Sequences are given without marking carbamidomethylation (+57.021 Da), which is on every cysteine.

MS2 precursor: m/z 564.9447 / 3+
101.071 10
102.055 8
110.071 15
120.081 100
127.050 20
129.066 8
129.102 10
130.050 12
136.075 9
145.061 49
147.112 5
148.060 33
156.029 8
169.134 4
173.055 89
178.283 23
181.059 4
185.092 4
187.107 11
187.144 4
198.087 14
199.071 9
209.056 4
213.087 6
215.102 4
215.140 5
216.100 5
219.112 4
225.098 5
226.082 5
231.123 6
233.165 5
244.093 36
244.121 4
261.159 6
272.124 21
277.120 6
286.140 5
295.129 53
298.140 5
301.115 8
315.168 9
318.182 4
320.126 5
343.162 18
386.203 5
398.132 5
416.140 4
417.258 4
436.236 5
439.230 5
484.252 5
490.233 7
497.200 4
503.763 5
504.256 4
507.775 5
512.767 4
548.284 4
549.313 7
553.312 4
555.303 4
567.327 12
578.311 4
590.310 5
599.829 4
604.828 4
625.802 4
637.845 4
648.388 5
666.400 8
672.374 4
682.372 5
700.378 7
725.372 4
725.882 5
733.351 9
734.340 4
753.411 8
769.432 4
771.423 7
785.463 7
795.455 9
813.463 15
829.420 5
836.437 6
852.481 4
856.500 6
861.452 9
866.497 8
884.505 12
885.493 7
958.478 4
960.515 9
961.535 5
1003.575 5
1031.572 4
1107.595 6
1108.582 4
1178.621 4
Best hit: DGAGDVAFVKHSTIFE
Est. probability: 0.99
Not ruled out: -
Chemical formula: C76H113N19O25
Error: -1.9 ppm
Matched intensity: 59%
Bond coverage: 10 of 15
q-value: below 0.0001
Organism: Homo sapiens
Neutral mass: 1691.812 Da
Cleavage: one end was not made by the enzyme
Order not shown by the fragments: D1-G2, A7-F8, H11-I14
Peak assignments: y1 (148.060), y2 (295.129), y6 (733.351), y7 (861.452), y8 (960.515), y10 (1178.621), y13++ (725.372), b2 (173.055), b3 (244.093), b4 (301.115), b5 (416.140), y1-H2O (130.050), y2-H2O (277.120), b3-H2O (226.082), b5-H2O (398.132), b6-H2O (497.200), a2 (145.061), a3 (216.100), int. GA-CO (101.071), int. GA (129.066), int. DV-CO (187.107), int. TI-CO (187.144), int. DV (215.102), int. TI (215.140), int. AF (219.112), int. HS (225.098), int. IF-CO (233.165), int. IF (261.159), int. GDV (272.124), int. DVA (286.140), int. VAF (318.182), int. AGDV (343.162), int. HSTI (439.230), imm. E (102.055), imm. H (110.071), imm. F (120.081)

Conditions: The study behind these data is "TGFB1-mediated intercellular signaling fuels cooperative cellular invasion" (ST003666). In terms of species, the sample is from Homo sapiens. Experimental condition: material: conditioned medium; strain: follower subpopulation. Enzyme used for proteolysis: trypsin. Recorded with HCD fragmentation (instrument: Thermo Orbitrap Fusion Lumos Tribrid).